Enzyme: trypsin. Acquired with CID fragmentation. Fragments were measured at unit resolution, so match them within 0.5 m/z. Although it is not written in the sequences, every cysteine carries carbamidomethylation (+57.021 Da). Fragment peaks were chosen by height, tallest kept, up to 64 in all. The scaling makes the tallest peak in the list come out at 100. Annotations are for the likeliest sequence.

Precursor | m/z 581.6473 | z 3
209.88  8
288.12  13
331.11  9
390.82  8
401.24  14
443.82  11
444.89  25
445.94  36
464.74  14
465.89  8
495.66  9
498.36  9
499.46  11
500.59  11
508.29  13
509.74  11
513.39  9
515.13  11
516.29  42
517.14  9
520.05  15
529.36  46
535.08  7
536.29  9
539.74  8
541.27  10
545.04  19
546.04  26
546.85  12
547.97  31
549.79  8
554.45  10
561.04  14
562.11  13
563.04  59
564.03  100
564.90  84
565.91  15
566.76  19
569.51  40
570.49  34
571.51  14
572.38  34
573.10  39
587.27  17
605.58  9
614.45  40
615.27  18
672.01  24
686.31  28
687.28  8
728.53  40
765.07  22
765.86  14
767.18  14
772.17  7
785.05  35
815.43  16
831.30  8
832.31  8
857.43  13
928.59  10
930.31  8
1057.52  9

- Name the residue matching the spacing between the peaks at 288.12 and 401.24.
  The separation is 113.12, consistent with leucine or isoleucine (L/I) at residue mass 113.08.

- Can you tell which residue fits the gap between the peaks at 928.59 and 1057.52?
  That is a gap of 128.93, so it matches glutamate (E) (residue mass 129.04).

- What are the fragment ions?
  288.12  y2
401.24  y3
443.82  y8++
464.74  b8++
508.29  y9++
516.29  y4
517.14  y4 isotope
529.36  b9++
547.97  y14+++
587.27  y5 or a5
614.45  b11++
672.01  b12++
686.31  y6 or y12++
728.53  b13++
785.05  b14++
815.43  y7
857.43  b7
928.59  b8
1057.52  b9

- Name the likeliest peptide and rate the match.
  TRDELIEAEVADLLR, secure, 99%